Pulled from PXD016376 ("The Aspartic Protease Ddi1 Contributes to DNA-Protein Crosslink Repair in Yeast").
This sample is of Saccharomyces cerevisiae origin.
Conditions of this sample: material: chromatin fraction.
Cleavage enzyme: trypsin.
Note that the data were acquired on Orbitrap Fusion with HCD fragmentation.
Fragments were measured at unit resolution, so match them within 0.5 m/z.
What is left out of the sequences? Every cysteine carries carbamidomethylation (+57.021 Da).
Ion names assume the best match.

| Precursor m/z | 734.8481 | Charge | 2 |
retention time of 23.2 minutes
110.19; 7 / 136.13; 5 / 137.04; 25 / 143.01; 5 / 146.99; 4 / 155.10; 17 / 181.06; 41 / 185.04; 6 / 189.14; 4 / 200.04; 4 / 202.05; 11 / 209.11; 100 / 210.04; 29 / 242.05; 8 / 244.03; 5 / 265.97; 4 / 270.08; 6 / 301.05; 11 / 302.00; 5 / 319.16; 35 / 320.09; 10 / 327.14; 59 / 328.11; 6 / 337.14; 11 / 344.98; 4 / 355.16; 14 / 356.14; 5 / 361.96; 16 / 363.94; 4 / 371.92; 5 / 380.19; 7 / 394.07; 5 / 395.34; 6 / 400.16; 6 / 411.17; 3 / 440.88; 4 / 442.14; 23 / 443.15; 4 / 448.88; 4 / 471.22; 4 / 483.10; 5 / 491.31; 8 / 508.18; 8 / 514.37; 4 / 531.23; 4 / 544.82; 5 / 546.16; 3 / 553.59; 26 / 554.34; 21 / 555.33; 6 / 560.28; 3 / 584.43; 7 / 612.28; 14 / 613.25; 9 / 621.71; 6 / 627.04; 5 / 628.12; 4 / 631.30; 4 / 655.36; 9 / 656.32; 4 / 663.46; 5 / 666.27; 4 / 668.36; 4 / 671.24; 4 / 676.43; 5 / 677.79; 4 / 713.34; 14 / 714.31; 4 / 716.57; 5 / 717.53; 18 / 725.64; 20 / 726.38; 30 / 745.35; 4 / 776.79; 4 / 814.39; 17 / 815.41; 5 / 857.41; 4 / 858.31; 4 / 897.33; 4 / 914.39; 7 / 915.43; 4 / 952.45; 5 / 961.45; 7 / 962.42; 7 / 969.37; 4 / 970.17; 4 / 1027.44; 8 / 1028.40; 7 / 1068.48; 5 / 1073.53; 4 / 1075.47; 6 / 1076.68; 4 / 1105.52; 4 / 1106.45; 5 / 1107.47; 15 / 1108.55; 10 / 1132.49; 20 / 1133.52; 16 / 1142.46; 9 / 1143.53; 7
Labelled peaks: 209.11 -> b2, 327.14 -> y3, 181.06 -> a2, 319.16 -> b3-H2O, 137.04 -> y1-H2O, 442.14 -> y4, 1132.49 -> y11, 725.64 -> prec-H2O²⁺, 814.39 -> y8, 155.10 -> y1, 1133.52 -> y11+i, 612.28 -> y6, 713.34 -> y7, 337.14 -> b3, 1142.46 -> b11, 655.36 -> b6, 1027.44 -> b10, 491.31 -> b5-NH3, 508.18 -> b5, 914.39 -> b9, 1028.40 -> b10+i, 1143.53 -> b11+i, 961.45 -> y9, 270.08 -> y2, 1075.47 -> y10, 815.41 -> y8+i, 394.07 -> b4, 915.43 -> b9+i, 656.32 -> b6+i, 714.31 -> y7+i, 857.41 -> b8, 443.15 -> y4+i, 897.33 -> b9-NH3
Match: HAQGNFTTGIDGDK(+8) [0.99]
PTMs: a heavy SILAC label on K14
Elemental formula: C55[13C]6H93N17[15N]2O23
Calculated monoisotopic mass: 1467.6834 Da
Share of listed intensity explained: 53%
Bond coverage: 12 of 13
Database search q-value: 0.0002
From protein: T-complex protein 1 subunit gamma (CCT3, P39077)
Residues: 475-488
Precursor neutral mass: 1467.682 Da